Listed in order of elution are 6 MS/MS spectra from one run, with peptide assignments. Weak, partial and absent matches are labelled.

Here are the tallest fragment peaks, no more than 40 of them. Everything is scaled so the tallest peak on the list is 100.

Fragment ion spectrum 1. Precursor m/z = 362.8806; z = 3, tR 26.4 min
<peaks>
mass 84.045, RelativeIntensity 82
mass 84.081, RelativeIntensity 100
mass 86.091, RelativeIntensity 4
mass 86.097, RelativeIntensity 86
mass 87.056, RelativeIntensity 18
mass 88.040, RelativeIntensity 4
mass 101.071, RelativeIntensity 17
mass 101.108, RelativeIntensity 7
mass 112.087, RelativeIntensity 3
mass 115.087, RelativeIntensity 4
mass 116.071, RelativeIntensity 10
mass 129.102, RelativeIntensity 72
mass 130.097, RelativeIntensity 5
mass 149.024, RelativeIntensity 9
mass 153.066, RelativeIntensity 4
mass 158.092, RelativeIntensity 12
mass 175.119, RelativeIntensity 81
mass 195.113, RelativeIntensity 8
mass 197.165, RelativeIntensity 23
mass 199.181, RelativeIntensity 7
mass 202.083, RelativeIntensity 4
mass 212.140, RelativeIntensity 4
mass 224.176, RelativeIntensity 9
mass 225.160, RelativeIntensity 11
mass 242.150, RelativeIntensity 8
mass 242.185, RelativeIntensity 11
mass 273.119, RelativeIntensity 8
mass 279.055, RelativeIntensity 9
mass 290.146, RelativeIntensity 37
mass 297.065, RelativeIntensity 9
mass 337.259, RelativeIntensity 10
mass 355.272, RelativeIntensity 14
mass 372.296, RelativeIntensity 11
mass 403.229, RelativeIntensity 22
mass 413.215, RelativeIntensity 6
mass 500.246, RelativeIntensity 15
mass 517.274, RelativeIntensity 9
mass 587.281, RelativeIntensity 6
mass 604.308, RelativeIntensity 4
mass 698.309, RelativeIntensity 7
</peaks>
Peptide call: KLLQSNLDR
How sure: 99%
Next best: none found
Peaks accounted for:
- 84.05: immonium Q-NH3
- 84.08: immonium K-NH3
- 86.10: immonium L/I
- 87.06: immonium N
- 88.04: immonium D
- 101.07: immonium Q
- 101.11: a1
- 112.09: immonium R-NH3
- 158.09: y1-NH3
- 175.12: y1
- 202.08: internal-SN
- 224.18: b2-H2O
- 225.16: b2-NH3
- 242.15: internal-LQ
- 242.19: b2
- 273.12: y2-NH3
- 290.15: y2
- 337.26: b3-H2O
- 355.27: b3
- 403.23: y3
- 500.25: y4-NH3
- 517.27: y4
- 587.28: y5-NH3
- 604.31: y5

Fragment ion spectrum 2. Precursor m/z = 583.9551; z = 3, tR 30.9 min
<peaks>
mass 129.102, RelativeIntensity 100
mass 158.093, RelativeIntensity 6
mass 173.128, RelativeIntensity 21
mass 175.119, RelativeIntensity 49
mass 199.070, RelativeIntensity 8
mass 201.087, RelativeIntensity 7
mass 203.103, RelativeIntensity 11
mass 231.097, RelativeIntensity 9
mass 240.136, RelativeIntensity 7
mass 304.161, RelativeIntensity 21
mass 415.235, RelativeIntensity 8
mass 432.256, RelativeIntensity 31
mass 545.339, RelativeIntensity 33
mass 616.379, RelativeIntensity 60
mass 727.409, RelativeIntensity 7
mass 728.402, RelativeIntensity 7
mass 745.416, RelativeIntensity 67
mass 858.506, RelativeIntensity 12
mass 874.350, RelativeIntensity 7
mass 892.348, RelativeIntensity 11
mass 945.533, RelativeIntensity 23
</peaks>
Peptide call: KTEDDSESIEALKER
How sure: 99%
Next best: none found
Peaks accounted for:
- 158.09: y1-NH3
- 175.12: y1
- 201.09: internal-EA
- 203.10: internal-TE-CO
- 231.10: internal-TE
- 304.16: y2
- 415.24: y3-NH3
- 432.26: y3
- 545.34: y4
- 616.38: y5
- 727.41: y6-H2O
- 728.40: y6-NH3
- 745.42: y6
- 858.51: y7
- 874.35: b8-H2O
- 892.35: b8
- 945.53: y8

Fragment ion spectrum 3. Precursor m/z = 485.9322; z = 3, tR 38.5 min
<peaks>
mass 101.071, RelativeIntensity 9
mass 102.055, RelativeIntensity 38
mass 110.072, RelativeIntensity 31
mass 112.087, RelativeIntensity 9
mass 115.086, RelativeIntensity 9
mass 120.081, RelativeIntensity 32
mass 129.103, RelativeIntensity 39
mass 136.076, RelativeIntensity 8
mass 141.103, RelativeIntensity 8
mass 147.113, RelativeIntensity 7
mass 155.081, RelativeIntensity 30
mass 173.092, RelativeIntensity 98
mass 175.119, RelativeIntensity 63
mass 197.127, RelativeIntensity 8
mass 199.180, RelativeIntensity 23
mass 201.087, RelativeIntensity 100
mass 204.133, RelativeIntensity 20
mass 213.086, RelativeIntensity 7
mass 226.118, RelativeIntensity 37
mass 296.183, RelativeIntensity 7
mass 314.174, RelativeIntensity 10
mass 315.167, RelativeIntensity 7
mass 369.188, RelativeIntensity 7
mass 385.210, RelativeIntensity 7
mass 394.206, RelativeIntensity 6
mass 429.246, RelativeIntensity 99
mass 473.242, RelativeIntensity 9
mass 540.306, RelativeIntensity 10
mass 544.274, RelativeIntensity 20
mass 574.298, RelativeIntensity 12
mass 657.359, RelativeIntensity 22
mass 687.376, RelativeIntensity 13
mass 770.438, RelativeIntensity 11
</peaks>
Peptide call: RRPFPDLTSPNR
How sure: 90%
Next best: none found
Peaks accounted for:
- 112.09: immonium R-NH3
- 120.08: immonium F
- 175.12: y1
- 296.18: b2-NH3
- 369.19: y3-NH3
- 385.21: b6++
- 473.24: y4
- 540.31: b4-NH3
- 574.30: y5
- 687.38: y6
Probably co-isolated: AELLDPQGK (2+), giving y1 147.11, b2 201.09, y2 204.13, y4 429.25, y5 544.27, y6 657.36, y7 770.44

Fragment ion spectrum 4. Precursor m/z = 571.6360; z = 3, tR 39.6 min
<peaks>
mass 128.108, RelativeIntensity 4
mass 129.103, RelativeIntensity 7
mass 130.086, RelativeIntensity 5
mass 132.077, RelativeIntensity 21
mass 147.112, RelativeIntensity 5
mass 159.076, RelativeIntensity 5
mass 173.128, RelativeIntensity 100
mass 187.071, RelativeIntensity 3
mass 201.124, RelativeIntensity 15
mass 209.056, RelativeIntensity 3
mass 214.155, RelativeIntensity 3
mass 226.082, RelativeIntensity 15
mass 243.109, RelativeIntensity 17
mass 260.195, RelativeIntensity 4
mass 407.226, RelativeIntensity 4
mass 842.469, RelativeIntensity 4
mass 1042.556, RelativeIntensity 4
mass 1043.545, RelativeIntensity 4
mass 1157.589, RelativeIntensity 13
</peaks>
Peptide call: SLNQIDAENNRPTLK
How sure: 90%
Next best: none found
Peaks accounted for:
- 129.10: y1-H2O
- 130.09: y1-NH3
- 147.11: y1
- 159.08: internal-DA-CO
- 173.13: a2
- 187.07: internal-DA
- 201.12: b2
- 243.11: internal-NQ
- 260.20: y2
- 842.47: y7
- 1042.56: y9
- 1157.59: y10

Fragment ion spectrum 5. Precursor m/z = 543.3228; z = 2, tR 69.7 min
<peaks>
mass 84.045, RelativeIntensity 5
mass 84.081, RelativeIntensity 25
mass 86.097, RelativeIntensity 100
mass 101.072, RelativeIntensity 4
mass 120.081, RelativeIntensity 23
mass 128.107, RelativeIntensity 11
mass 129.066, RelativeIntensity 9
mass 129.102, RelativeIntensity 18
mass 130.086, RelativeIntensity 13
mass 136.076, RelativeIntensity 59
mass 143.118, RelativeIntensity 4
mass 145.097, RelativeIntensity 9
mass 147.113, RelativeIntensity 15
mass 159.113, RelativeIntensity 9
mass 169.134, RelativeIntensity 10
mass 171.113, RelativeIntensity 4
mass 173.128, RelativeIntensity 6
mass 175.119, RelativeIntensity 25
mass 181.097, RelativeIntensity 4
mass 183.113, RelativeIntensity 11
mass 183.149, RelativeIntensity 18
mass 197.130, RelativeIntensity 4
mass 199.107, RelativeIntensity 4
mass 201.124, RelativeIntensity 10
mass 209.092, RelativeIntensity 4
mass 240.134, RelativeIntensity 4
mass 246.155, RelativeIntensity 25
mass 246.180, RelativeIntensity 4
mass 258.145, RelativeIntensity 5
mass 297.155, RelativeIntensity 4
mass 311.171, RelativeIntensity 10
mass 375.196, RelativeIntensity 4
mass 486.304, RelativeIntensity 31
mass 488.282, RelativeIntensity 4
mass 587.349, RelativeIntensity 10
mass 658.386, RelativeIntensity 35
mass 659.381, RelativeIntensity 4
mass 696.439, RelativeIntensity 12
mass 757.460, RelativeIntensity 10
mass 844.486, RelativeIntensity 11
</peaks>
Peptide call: AGLSVAVLEAR
How sure: 90%
Next best: none found
Peaks accounted for:
- 84.05: immonium E-H2O
- 86.10: immonium L/I
- 101.07: a2
- 129.07: b2
- 143.12: internal-GL-CO
- 171.11: internal-GL
- 173.13: internal-LS-CO
- 175.12: y1
- 183.11: internal-LS-H2O
- 201.12: internal-LS
- 240.13: internal-GLS-H2O
- 246.16: y2
- 258.15: internal-GLS
- 311.17: b4-H2O
- 375.20: y3
- 488.28: y4
- 587.35: y5
- 658.39: y6
- 757.46: y7
- 844.49: y8

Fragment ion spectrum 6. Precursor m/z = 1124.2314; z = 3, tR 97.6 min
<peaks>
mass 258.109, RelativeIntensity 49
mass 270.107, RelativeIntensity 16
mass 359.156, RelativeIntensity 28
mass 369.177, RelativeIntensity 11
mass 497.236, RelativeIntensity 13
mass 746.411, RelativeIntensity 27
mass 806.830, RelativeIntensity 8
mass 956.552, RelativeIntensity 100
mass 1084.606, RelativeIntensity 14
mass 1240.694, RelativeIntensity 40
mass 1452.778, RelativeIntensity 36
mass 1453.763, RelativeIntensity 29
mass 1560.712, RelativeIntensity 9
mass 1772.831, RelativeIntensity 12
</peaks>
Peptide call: DAATPEYTEATLREEAGLPDGVQPIGGGSILSR
How sure: 60%
Next best: none found
Peaks accounted for:
- 258.11: b3
- 270.11: internal-PDG
- 359.16: b4
- 369.18: internal-PDGV
- 497.24: internal-PDGVQ
- 746.41: y8
- 956.55: y10
- 1084.61: y11
- 1240.69: y13
- 1452.78: y15

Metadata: The sample analysed here came from Microbacterium sp. LEw-1055. Recorded for this sample: strain: Viu22. Proteolysis: trypsin. Recorded on Q Exactive HF.